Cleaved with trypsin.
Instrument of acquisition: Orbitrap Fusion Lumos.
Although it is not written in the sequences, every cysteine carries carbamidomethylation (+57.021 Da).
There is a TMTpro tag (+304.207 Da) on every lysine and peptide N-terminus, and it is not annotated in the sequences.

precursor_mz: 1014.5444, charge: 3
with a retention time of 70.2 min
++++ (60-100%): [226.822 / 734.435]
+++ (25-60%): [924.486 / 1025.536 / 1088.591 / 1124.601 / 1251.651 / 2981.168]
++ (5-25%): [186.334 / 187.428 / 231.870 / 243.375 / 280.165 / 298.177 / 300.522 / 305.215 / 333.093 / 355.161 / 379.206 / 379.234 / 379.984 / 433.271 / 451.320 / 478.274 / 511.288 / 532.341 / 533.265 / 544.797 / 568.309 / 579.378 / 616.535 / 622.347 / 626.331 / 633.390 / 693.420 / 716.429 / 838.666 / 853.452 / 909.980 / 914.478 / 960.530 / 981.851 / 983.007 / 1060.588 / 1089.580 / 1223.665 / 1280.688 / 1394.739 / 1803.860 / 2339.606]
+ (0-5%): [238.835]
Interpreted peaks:
451.32	y1
579.38	y2
693.42	y3
853.45	y4
924.49	y5
1025.54	y6
1124.60	y7
1223.67	y8
1280.69	y9
1394.74	y10
433.27	b1
532.34	b2
633.39	b3
734.44	b4
960.53	b6
1088.59	b7
1251.65	b8
716.43	b4-H2O
1060.59	a7
280.17	int. PLS-H2O
298.18	int. PLS
355.16	int. PEQ
511.29	int. PLSVN
568.31	int. PLSVNG
305.22	whole tag
Assignment: QVTTPEQYPLSVNGVVTACNQK [99%]
PTMs: only the fixed ones
Molecular formula: C120[13C]14H219N31[15N]4O42S
Error: -1.1 ppm
Share of listed intensity explained: 60%
Cleavages seen: 17 of 21
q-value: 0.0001
Observed mass: 3040.611 Da